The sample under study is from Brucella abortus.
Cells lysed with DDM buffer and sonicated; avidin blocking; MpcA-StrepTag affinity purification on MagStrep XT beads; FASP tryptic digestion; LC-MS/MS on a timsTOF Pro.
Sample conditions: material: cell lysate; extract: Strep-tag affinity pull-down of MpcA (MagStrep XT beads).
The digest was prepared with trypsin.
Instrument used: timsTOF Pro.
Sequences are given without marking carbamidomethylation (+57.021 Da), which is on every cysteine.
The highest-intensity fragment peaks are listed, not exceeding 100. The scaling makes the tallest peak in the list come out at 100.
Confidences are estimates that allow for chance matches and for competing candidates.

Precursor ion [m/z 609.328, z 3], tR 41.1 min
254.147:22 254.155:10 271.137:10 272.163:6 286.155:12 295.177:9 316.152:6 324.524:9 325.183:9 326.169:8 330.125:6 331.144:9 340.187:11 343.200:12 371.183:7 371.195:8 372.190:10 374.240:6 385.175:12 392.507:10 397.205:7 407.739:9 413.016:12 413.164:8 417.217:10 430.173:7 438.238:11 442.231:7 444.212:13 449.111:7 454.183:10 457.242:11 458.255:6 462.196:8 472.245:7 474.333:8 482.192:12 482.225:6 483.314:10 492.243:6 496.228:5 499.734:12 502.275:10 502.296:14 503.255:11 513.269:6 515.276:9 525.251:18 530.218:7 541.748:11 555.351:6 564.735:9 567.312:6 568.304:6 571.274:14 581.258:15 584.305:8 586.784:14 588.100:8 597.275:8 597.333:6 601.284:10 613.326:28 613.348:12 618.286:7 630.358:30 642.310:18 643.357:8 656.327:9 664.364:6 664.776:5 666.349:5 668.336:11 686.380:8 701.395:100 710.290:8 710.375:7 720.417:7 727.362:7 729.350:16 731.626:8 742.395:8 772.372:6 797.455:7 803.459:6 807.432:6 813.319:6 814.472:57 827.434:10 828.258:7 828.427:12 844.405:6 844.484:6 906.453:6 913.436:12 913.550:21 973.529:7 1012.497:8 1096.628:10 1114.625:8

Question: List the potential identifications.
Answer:
- ADLAAAEAEAVLAQQNLK - very strong

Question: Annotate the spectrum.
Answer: 272.163 (a3+) | 343.200 (a4+) | 371.195 (b4+) | 374.240 (y3+) | 407.739 (y7++) | 442.231 (b5+) | 502.296 (y4+) | 513.269 (b6+) | 613.326 (y5-NH3+) | 630.358 (y5+) | 642.310 (b7+) | 701.395 (y6+) | 797.455 (y7-NH3+) | 814.472 (y7+) | 913.436 (b10+) | 913.550 (y8+) | 1012.497 (b11+)

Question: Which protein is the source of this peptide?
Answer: Uncharacterized protein (BruAb1_1095, Q57D48), residues 107 to 124.